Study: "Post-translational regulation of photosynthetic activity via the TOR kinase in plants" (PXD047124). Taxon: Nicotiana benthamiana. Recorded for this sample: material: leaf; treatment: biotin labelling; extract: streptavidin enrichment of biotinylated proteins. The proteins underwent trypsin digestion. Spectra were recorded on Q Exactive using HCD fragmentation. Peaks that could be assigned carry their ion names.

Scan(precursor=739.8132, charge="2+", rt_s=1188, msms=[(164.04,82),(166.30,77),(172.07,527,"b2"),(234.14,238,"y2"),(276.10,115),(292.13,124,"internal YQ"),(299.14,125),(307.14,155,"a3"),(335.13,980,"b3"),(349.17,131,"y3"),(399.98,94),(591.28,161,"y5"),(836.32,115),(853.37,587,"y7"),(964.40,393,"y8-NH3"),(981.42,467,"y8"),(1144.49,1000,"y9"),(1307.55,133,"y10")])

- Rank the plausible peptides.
  1. NGYYQDFNQDSK: high, 99%

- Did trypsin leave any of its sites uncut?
  Zero.

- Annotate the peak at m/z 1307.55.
  Peak at m/z 1307.55, assigned y10: the last 10 residues (YYQDFNQDSK), charge 1+.

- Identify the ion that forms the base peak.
  m/z: 1144.49 | Ion: y9 | Description: the last 9 residues (YQDFNQDSK), charge 1+

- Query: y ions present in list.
  y2, y3, y5, y7, y8, y9 and y10.